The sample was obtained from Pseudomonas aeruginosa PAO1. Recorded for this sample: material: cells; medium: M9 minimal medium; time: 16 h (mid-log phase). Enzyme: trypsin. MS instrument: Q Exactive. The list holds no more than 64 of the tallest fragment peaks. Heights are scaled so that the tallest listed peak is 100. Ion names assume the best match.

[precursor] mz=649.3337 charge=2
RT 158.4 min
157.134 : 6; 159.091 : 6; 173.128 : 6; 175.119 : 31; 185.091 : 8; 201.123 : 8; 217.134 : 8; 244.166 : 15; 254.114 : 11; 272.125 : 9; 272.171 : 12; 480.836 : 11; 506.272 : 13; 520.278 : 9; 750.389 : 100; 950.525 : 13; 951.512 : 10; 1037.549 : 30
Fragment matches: y(1) +R = 175.119; y(4) +PFS = 506.272; y(6) +PF = 750.389; y(8) +SL = 950.525; y(9) +S = 1037.549; int SL-CO = 173.128; int PS = 185.091; int SL = 201.123; int PSS-H2O = 254.114; int PSS = 272.125
Hits:
1) YPSSLPFPFSR, probability 0.99
Mods: none; Theoretical neutral mass: 1296.6503 Da; Precursor mass error: +2.0 ppm; Intensity explained: 75%; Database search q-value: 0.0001; Protein: RidA family protein (PA3123, Q9HZA1); Protein positions: 8-18; Species: Pseudomonas aeruginosa; Measured neutral mass: 1296.653 Da; Order not fixed by the main ion series: Y1-P2, S4-L5, P6-F7, P8-S10